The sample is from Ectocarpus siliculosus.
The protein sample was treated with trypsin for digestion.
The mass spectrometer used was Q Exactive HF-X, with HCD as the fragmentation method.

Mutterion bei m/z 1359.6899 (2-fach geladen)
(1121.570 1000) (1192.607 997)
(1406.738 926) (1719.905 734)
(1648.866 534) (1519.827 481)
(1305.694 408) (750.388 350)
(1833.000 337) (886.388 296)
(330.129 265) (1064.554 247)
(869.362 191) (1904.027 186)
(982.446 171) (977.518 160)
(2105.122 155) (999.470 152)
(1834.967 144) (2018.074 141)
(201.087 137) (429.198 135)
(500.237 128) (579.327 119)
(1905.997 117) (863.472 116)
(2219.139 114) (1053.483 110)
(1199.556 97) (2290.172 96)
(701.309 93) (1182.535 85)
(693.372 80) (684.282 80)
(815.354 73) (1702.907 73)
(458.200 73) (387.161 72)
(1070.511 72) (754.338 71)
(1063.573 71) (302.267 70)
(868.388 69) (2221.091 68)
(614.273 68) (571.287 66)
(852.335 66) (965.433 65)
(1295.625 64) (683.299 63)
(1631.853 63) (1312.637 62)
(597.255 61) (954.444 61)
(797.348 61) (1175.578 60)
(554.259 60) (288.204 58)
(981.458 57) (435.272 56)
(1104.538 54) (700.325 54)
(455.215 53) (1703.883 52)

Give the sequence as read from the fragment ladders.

For precursor m/z 1359.6899 and charge 2+: neutral mass 2717.365 Da.

y series (read from the C-terminus; start 19.018, water plus a proton):
y2 288.204: +269.186 = maybe L/I + R; order not shown
y3 435.272: +147.068 = F
y5 579.327: +144.055 = maybe G + S; order not shown
y6 693.372: +114.045 = N
y7 750.388: +57.016 = G
y8 863.472: +113.084 = L/I
y9 977.518: +114.046 = N
y10 1064.554: +87.036 = S
y11 1121.570: +57.016 = G
y12 1192.607: +71.037 = A
y13 1305.694: +113.087 = L/I
y14 1406.738: +101.044 = T
y15 1519.827: +113.089 = L/I
y16 1648.866: +129.039 = E
y17 1719.905: +71.039 = A
y18 1833.000: +113.095 = L/I
y19 1904.027: +71.027 = A
y20 2018.074: +114.047 = N
y21 2105.122: +87.048 = S
Gap between the last y ion and the whole peptide (MH+): 613.25 = an unassigned stretch

b-ion ladder, read starting at the N-terminus, from a single proton (1.007):
b2 201.087: +200.080 = maybe A + E; order not shown
b3 330.129: +129.042 = E
b4 429.198: +99.069 = V
b5 500.237: +71.039 = A
b6 614.273: +114.036 = N
b7 701.309: +87.036 = S
b8 815.354: +114.045 = N
b9 886.388: +71.034 = A
b10 999.470: +113.082 = L/I
b11 1070.511: +71.041 = A
b12 1199.556: +129.045 = E
b13 1312.637: +113.081 = L/I

Result: {200.080}EVANSNALAELTLAGSNLGN{144.055}F{269.186}, incomplete where a mass is shown. Any L could be I.

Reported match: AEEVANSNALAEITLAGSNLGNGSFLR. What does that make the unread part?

AE weighs 200.080, for the gap of 200.080.
GS weighs 144.053, for the gap of 144.055.
LR weighs 269.185, for the gap of 269.186.
The peptide's calculated mass is 2717.362 Da.

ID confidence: 99%
What each peak is:
- b2, 201.09
- y2, 288.20
- b3, 330.13
- int ANSN, 387.16
- b4, 429.20
- y3, 435.27
- b5, 500.24
- y5, 579.33
- b6-NH3, 597.26
- b6, 614.27
- b7-H2O, 683.30
- b7-NH3, 684.28
- y6, 693.37
- b7, 701.31
- y7, 750.39
- b8-H2O, 797.35
- b8, 815.35
- y8, 863.47
- b9-H2O, 868.39
- b9-NH3, 869.36
- b9, 886.39
- y9, 977.52
- b10-H2O, 981.46
- b10-NH3, 982.45
- b10, 999.47
- b11-NH3, 1053.48
- y10, 1064.55
- b11, 1070.51
- y11-NH3, 1104.54
- y11, 1121.57
- y12-NH3, 1175.58
- b12-NH3, 1182.54
- y12, 1192.61
- b12, 1199.56
- b13-NH3, 1295.63
- y13, 1305.69
- b13, 1312.64
- y14, 1406.74
- y15, 1519.83
- y16-NH3, 1631.85
- y16, 1648.87
- y17, 1719.91
- y18, 1833.00
- y19, 1904.03
- y20, 2018.07
- y21, 2105.12
- y22, 2219.14
- y23, 2290.17